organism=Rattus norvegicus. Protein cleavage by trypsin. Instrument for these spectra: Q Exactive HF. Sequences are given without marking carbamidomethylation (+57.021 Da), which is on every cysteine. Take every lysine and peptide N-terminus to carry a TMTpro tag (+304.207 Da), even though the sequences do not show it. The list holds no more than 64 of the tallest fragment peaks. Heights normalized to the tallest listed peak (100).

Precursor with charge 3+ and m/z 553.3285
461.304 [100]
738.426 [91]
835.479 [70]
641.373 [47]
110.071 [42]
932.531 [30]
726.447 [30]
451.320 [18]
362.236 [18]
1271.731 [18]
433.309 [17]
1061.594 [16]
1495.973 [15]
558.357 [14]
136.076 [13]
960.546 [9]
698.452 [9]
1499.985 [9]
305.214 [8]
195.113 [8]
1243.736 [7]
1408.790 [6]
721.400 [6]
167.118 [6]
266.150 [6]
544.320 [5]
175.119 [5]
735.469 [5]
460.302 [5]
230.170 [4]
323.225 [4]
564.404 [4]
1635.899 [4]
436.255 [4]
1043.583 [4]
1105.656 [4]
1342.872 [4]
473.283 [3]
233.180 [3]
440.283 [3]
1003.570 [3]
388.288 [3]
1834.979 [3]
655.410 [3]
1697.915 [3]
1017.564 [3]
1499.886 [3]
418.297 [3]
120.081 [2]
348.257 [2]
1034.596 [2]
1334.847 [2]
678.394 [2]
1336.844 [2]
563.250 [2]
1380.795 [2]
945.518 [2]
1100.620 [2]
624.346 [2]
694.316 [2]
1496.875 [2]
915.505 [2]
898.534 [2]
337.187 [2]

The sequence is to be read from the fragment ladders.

The 3+ precursor ion, m/z 553.3285, has neutral mass 1656.964 Da.

y ions: C-terminus first, starting mass water plus a proton (19.018):
y1 175.119: +156.101 = R
y ion 473.283: +298.164 = an unassigned stretch
y ion 544.320: +71.037 = A
y ion 641.373: +97.053 = P
y ion 738.426: +97.053 = P
y ion 835.479: +97.053 = P
y ion 932.531: +97.052 = P
y ion 1003.570: +71.039 = A
y ion 1100.620: +97.050 = P
MH+ minus the last y ion: 557.35 = a gap consistent with P + R, after taking off the terminal +304.21

b ladder, read from the N-terminal end, beginning with a proton (1.007):
b1 362.236: +361.229 = G with the terminal +304.21
b2 461.304: +99.068 = V
b3 558.357: +97.053 = P
b4 655.410: +97.053 = P
b5 726.447: +71.037 = A

Combined: GVPPAPPPPA[gap 298.164]R. These steps give only the mass of each gap.

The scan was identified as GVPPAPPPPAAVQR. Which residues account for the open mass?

AVQ accounts for the 298.164 gap (calc. 298.164).
Peptide mass: 1656.964 Da (calculated).

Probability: 99%
Peak labels:
167.12  internal PP-CO
175.12  y_1
195.11  internal PP
266.15  internal PPA
305.21  whole tag
337.19  internal PPAA
362.24  b_1
433.31  a_2
436.26  internal PPAAV
461.30  b_2
473.28  y_4
544.32  y_5
558.36  b_3
624.35  y_6-NH3
641.37  y_6
655.41  b_4
698.45  a_5
721.40  y_7-NH3
726.45  b_5
738.43  y_7
835.48  y_8
915.51  y_9-NH3
932.53  y_9
1003.57  y_10
1100.62  y_11